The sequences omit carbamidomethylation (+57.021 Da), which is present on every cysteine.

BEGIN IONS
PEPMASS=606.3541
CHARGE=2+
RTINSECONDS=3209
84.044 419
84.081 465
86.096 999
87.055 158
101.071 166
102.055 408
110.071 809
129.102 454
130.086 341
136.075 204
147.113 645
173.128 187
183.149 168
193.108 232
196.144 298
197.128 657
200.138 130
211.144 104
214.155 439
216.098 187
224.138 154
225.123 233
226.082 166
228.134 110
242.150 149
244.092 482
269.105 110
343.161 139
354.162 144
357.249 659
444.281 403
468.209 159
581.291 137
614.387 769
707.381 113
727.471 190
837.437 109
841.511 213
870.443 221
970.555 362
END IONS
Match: QLENLGLSPIK (confidence 0.99)
Chemical formula: C54H94N14O17 | Calculated monoisotopic mass: 1210.6921 Da | Error: +1.2 ppm | Share of listed intensity explained: 76% | Bond coverage: 7 of 10 | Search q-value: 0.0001 | Measured neutral mass: 1210.694 Da
Annotation: 86.096 is Imm-L/I, 614.387 is y6, 357.249 is y3, 147.113 is y1, 244.092 is internal-EN, 84.081 is Imm-K-NH3, 129.102 is y1-H2O, 214.155 is a2, 84.044 is Imm-E-H2O, 102.055 is Imm-E, 444.281 is y4, 970.555 is y9, 130.086 is y1-NH3, 225.123 is b2-NH3, 841.511 is y8, 727.471 is y7, 216.098 is internal-EN-CO, 183.149 is internal-PI-CO, 101.071 is a1, 226.082 is internal-EN-H2O, 468.209 is b4-NH3, 87.055 is Imm-N, 224.138 is b2-H2O, 242.150 is b2, 354.162 is b3-NH3, 581.291 is b5-NH3, 200.138 is internal-NL-CO, 228.134 is internal-NL, 837.437 is b8-H2O, 211.144 is internal-PI

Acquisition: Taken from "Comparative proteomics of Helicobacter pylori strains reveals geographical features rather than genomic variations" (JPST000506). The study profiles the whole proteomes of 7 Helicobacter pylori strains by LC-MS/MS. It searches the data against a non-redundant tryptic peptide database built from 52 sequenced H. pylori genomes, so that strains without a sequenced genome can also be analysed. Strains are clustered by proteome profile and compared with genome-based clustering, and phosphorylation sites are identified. The sample: organism: Helicobacter pylori. Digest: trypsin.